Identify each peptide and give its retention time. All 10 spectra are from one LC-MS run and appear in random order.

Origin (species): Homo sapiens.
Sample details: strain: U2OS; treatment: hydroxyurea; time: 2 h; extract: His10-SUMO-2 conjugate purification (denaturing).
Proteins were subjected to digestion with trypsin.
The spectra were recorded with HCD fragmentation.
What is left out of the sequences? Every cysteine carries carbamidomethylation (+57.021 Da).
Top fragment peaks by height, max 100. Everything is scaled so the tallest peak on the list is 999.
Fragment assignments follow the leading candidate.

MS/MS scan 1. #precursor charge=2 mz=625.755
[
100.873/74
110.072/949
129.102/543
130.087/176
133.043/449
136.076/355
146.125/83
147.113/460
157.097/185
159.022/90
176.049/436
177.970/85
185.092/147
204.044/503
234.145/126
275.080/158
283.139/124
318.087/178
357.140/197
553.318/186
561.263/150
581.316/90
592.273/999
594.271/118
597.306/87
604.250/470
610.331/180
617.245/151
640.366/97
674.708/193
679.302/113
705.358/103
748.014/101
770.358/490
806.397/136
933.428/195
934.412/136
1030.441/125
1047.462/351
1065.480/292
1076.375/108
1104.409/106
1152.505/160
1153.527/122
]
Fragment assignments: 129.102: y1-H2O; 204.044: b1; 770.358: y6; 147.113: y1; 133.043: immonium C(cam); 176.049: a1; 136.076: immonium Y; 1047.462: y8; 933.428: y7; 553.318: y4; 610.331: y5; 318.087: b2; 130.087: y1-NH3; 617.245: precursor-NH3++; 1030.441: y8-NH3; 1104.409: b8
Candidate peptides: {"(carb)-CNYCGRSYK": "confident"}
RT (min): 24.0

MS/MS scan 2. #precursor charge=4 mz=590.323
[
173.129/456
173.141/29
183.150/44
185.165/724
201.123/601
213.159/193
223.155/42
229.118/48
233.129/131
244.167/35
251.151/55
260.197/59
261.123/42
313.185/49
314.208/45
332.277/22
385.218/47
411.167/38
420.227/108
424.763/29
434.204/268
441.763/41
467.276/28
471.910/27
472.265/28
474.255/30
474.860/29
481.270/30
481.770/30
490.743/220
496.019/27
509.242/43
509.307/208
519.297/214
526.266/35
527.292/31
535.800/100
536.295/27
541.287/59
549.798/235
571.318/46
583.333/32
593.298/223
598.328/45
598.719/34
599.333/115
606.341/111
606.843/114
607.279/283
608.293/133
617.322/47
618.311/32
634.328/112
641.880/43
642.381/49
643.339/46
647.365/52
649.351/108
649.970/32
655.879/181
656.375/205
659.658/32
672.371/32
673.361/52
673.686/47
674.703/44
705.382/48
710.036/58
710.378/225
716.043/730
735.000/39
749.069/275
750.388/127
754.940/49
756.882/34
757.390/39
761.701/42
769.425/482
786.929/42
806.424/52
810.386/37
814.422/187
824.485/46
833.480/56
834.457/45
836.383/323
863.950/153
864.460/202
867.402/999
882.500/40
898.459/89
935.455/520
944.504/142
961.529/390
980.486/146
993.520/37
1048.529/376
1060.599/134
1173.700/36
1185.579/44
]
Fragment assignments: 716.043: y18+++; 185.165: a2; 935.455: y8; 961.529: b17-NH3++; 1048.529: y9; 836.383: y7; 749.069: y19+++; 593.298: y10++; 519.297: y4; 656.375: b11++ 13C; 213.159: b2; 655.879: b11++; 634.328: y5; 420.227: y3; 260.197: y2; 647.365: b11-NH3++; 673.361: y17+++; 1185.579: y10; 1173.700: b10
Candidate peptides: {"LVQNIARQLHHLVSDDVCLK": "confident"}
RT (min): 65.1

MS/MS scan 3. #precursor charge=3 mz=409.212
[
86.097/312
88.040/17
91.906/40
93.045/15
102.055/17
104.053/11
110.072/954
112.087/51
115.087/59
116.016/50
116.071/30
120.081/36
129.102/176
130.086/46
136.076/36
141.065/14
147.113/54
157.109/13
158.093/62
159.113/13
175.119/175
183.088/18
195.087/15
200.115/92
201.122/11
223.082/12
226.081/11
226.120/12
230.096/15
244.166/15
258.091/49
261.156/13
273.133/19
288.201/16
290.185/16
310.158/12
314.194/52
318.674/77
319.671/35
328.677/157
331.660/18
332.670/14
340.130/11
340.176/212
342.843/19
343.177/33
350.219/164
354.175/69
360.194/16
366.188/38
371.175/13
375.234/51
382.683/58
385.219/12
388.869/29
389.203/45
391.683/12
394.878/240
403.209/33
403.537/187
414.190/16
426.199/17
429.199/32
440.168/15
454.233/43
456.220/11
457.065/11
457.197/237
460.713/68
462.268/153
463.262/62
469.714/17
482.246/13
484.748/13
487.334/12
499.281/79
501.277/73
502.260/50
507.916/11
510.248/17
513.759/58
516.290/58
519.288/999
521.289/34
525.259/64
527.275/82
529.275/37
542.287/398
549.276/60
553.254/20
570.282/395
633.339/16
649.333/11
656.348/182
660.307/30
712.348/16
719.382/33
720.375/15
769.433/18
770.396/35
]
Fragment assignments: 519.288: y5; 110.072: immonium H; 542.287: a4; 570.282: b4; 86.097: immonium L/I; 457.197: b3; 403.537: precursor-NH3+++; 656.348: y6; 175.119: y1; 328.677: y6++; 462.268: y4; 200.115: b1; 501.277: y5-H2O; 354.175: b5++; 460.713: b8-H2O++; 158.093: y1-NH3; 513.759: y9++; 382.683: b6++; 375.234: y3; 112.087: immonium R-NH3; 502.260: y5-NH3; 258.091: int. PC; 319.671: y6-H2O++; 403.209: precursor-H2O+++; 429.199: a3; 553.254: b4-NH3; 342.843: y9+++; 769.433: y7; 426.199: b7++; 469.714: b8++; 288.201: y2; 195.087: int. HG; 440.168: b3-NH3; 230.096: int. PC-CO; 157.109: y1-H2O; 371.175: int. PCL; 385.219: y7++; 201.122: int. SL
Candidate peptides: {"(carb)-RPCLHGSSLR": "confident"}
RT (min): 26.2

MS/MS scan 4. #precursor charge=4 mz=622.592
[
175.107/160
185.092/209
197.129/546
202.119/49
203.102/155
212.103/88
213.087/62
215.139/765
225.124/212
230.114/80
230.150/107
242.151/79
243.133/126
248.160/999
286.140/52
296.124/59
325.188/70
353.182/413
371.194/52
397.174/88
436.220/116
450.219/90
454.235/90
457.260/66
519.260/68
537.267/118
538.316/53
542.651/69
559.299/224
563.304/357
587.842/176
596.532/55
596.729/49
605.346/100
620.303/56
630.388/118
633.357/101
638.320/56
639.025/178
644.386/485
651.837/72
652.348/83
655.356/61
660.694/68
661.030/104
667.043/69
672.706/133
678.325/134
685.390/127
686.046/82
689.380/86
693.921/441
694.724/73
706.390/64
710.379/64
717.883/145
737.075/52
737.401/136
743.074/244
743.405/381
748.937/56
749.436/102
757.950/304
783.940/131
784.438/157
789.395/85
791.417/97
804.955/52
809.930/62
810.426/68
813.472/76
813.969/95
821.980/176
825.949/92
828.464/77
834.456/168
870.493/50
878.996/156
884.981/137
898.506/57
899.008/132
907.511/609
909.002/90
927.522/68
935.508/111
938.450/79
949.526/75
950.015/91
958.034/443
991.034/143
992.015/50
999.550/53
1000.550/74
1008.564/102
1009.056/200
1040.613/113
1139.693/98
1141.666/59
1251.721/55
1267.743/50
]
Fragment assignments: 248.160: y2; 215.139: a2; 907.511: y16++; 644.386: y11++; 958.034: y17++; 693.921: y12++; 353.182: b3-H2O; 563.304: y5; 757.950: y13++; 225.124: b2-H2O; 185.092: int. TT-H2O; 639.025: y17+++; 587.842: y10++; 821.980: y14++; 175.107: int. TT-CO; 878.996: y15++; 203.102: int. TT; 678.325: y6; 672.706: y18+++; 899.008: y16-NH3++; 243.133: b2; 230.150: y2-H2O; 1008.564: y18++; 749.436: y13-NH3++; 605.346: y16+++; 791.417: y7; 813.969: y14-NH3++ 13C; 454.235: b4-H2O; 450.219: y4; 212.103: int. QT-H2O; 230.114: int. QT; 242.151: int. IQ; 813.472: y14-NH3++; 949.526: y17-NH3++; 706.390: y19+++; 898.506: y16-H2O++; 748.937: y13-H2O++; 999.550: y18-H2O++; 538.316: y9++; 371.194: b3; 870.493: y15-NH3++; 202.119: int. QT-CO
Candidate peptides: {"EIQTTTGNQQVLVRKLDLSDTK": "confident"}
RT (min): 51.3

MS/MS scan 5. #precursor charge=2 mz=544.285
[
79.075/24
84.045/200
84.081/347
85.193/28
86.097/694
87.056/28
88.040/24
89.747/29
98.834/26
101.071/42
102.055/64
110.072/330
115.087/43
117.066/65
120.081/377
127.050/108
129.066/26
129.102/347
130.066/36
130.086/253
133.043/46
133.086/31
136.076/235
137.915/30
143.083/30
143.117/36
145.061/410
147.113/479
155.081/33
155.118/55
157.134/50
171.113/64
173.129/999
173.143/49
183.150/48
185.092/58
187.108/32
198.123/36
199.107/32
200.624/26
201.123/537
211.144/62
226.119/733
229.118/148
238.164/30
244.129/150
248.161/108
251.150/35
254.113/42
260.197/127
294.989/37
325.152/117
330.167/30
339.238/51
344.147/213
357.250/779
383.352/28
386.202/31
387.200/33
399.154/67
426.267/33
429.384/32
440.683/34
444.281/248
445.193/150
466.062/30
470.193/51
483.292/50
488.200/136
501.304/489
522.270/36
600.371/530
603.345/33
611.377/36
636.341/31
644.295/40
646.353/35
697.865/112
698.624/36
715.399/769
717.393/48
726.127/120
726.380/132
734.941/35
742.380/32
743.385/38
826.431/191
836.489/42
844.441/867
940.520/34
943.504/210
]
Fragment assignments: 844.441: y8; 357.250: y3; 715.399: y7; 226.119: b2-H2O; 86.097: immonium L/I; 201.123: int. VE-CO; 600.371: y6; 501.304: y5; 147.113: y1; 145.061: b1; 84.081: immonium K-NH3; 129.102: y1-H2O; 130.086: y1-NH3; 444.281: y4; 344.147: int. VED; 943.504: y9; 84.045: immonium E-H2O; 826.431: y8-H2O; 244.129: b2; 229.118: int. VE; 488.200: b4; 260.197: y2; 117.066: a1; 102.055: immonium E; 211.144: int. PL; 185.092: int. SP; 470.193: b4-H2O; 339.238: y3-H2O; 483.292: y5-H2O; 183.150: int. PL-CO; 644.295: b6; 426.267: y4-H2O; 88.040: immonium D
Candidate peptides: {"(carb)-TVEDVGSPLK": "confident"}
RT (min): 50.6

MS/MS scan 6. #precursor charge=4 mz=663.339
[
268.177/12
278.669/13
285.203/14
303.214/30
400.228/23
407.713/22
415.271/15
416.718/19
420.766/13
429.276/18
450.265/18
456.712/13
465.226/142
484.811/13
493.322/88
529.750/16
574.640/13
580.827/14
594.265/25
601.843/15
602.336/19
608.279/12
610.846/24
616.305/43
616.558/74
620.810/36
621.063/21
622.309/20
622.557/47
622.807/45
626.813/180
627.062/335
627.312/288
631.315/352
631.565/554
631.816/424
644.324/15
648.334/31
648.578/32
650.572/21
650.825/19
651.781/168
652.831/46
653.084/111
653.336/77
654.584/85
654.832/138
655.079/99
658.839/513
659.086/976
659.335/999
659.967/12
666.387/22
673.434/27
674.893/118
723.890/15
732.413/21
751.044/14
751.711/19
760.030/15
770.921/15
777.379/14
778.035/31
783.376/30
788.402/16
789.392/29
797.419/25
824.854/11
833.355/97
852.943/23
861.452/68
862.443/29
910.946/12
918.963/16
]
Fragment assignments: 659.335: precursor-NH3++++ 13C; 659.086: precursor-NH3++++; 631.565: y19++++ 13C; 658.839: precursor-H2O++++; 631.816: y19++++ 13C2; 631.315: y19++++; 651.781: b10++; 465.226: b7++; 674.893: y10++; 833.355: b13++; 493.322: y7++; 861.452: y13++; 303.214: y2; 783.376: b18+++; 789.392: y18+++; 673.434: y5; 594.265: b9++; 852.943: y13-NH3++; 400.228: b3; 666.387: y10-NH3++; 407.713: b6++; 732.413: y11++; 450.265: y10+++; 529.750: b8++; 918.963: y14++; 415.271: y6++; 723.890: y11-NH3++; 285.203: b2; 751.044: y17+++; 456.712: b7-NH3++; 484.811: y7-NH3++; 574.640: y13+++; 278.669: b4++; 268.177: b2-NH3; 659.967: b15+++
Candidate peptides: {"KRDREEDEEDAYERRKLERK": "confident"}
RT (min): 17.9

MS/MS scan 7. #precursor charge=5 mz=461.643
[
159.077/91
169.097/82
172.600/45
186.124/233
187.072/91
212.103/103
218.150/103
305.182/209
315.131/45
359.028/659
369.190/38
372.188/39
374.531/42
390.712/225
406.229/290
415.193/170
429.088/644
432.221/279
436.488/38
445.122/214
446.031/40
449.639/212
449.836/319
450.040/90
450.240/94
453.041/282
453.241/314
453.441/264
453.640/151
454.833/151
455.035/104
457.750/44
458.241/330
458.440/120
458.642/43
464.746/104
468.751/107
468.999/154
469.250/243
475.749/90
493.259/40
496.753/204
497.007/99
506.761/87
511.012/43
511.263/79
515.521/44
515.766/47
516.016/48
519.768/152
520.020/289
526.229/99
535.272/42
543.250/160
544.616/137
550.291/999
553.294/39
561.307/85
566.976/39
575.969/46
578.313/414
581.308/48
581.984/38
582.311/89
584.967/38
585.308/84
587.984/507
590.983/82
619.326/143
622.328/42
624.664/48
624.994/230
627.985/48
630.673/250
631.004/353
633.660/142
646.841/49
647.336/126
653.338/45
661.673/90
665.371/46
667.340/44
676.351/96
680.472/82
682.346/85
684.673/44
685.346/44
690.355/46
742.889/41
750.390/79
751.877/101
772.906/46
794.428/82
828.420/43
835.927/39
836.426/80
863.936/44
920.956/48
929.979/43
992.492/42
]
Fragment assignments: 550.291: y14+++; 587.984: y15+++; 578.313: y10++; 631.004: y16+++ 13C; 458.241: precursor-NH3^5; 406.229: y4; 630.673: y16+++; 305.182: y3; 415.193: b4; 543.250: b5; 633.660: b16+++; 458.440: precursor-NH3^5 13C; 212.103: b2-NH3; 218.150: y2; 526.229: b5-NH3; 506.761: b9++; 682.346: y6; 646.841: y11++; 315.131: int. GEQ; 667.340: b17+++; 458.642: precursor-NH3^5 13C2; 535.272: y5; 493.259: y8++
Candidate peptides: {"(carb)-GKGEQIAREHGIRFFETSAK": "confident"}
RT (min): 48.6

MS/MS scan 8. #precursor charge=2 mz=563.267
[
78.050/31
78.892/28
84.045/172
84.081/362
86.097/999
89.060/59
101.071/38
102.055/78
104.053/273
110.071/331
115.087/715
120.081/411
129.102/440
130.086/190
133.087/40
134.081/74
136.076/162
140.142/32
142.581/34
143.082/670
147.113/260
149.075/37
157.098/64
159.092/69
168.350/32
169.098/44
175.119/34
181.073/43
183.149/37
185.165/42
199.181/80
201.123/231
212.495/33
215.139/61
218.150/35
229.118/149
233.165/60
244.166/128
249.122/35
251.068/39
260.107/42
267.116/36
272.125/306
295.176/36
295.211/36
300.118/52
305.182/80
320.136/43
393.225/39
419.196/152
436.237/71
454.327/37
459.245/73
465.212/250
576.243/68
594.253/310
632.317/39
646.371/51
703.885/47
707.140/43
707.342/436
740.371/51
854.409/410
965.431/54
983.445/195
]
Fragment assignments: 86.097: immonium L/I; 115.087: a1; 143.082: b1; 129.102: y1-H2O; 707.342: y6; 120.081: immonium F; 854.409: y7; 84.081: immonium K-NH3; 594.253: y5; 272.125: b2; 147.113: y1; 465.212: y4; 201.123: y2-NH3; 983.445: y8; 130.086: y1-NH3; 84.045: immonium E-H2O; 419.196: b3; 305.182: y3; 102.055: immonium E; 576.243: y5-H2O; 965.431: y8-H2O; 218.150: y2
Candidate peptides: {"(carb)-VEFLECSAK": "confident"}
RT (min): 67.6

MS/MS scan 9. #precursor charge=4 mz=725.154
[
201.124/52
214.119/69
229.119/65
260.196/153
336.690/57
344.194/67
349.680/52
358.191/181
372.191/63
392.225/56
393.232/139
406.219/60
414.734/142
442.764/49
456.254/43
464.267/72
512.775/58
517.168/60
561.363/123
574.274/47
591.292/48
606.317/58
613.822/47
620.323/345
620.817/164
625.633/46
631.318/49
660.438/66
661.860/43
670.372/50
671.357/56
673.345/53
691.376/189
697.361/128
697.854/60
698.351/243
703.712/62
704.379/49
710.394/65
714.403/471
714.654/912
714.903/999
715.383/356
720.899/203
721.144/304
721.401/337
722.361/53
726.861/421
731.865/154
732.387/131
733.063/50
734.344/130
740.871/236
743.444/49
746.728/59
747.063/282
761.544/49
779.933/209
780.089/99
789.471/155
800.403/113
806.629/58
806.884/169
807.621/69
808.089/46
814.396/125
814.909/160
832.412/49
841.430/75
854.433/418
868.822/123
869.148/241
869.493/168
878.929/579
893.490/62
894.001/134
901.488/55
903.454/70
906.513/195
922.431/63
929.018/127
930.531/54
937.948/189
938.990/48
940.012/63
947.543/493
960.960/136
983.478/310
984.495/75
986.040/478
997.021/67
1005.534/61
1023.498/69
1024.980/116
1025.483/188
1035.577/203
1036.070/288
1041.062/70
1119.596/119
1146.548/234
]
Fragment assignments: 986.040: y19++; 715.383: b5; 721.401: precursor-NH3++++ 13C2; 721.144: precursor-NH3++++ 13C; 1036.070: y20++ 13C; 698.351: b5-NH3; 779.933: y15++; 1035.577: y20++; 720.899: precursor-NH3++++; 906.513: y25+++; 358.191: b5++; 789.471: y7; 260.196: y2; 414.734: b6++; 697.361: b5-H2O; 929.018: y18++; 868.822: y24+++; 561.363: y5; 1119.596: b20++; 464.267: b7++; 997.021: b18-NH3++; 660.438: y6; 710.394: b12-NH3++; 940.012: b17++; 893.490: y17++; 703.712: b19+++; 1005.534: b18++; 406.219: b6-NH3++; 746.728: b20+++; 512.775: b8-NH3++; 349.680: b5-NH3++; 670.372: b11++; 613.822: b10++; 661.860: b11-NH3++
Candidate peptides: {"(carb)-HLQRHIVNANLPRTGAGMVEVTSLLK": "confident"}
RT (min): 64.7

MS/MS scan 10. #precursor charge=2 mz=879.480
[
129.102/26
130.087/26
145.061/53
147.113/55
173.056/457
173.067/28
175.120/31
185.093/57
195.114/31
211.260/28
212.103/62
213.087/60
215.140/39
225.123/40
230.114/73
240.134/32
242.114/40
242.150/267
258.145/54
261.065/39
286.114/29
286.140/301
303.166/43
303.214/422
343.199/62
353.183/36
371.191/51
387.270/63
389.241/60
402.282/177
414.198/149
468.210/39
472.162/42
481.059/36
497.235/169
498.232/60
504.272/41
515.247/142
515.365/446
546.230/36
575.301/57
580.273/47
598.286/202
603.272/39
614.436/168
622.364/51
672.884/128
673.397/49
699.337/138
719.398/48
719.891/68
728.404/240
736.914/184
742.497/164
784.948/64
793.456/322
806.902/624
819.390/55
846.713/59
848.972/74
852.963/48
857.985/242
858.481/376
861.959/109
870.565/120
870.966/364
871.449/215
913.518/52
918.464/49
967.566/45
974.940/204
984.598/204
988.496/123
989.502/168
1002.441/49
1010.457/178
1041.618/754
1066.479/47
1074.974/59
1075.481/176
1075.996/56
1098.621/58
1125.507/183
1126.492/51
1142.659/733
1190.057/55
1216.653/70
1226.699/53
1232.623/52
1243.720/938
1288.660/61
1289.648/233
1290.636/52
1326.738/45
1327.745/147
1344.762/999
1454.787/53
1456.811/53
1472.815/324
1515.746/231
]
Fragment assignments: 1344.762: y12; 1243.720: y11; 1041.618: y9; 1142.659: y10; 173.056: b1; 515.365: y4; 303.214: y2; 870.966: precursor-NH3++; 1472.815: y13; 793.456: y14++; 286.140: b2; 242.150: int. IQ; 728.404: y13-NH3++; 984.598: y8; 598.286: b5-H2O; 736.914: y13++; 402.282: y3; 497.235: b4-H2O; 614.436: y5; 742.497: y6; 414.198: b3; 1327.745: y12-NH3; 515.247: b4; 699.337: b6-H2O; 672.884: y12++; 230.114: int. QT; 784.948: y14-NH3++; 343.199: int. IQT; 212.103: int. QT-H2O; 147.113: y1; 258.145: a2; 145.061: a1; 622.364: y11++; 967.566: y8-NH3; 130.087: y1-NH3; 129.102: y1-H2O
Candidate peptides: {"(carb)-EIQTTTGNQQVLVRK": "confident"}
RT (min): 42.5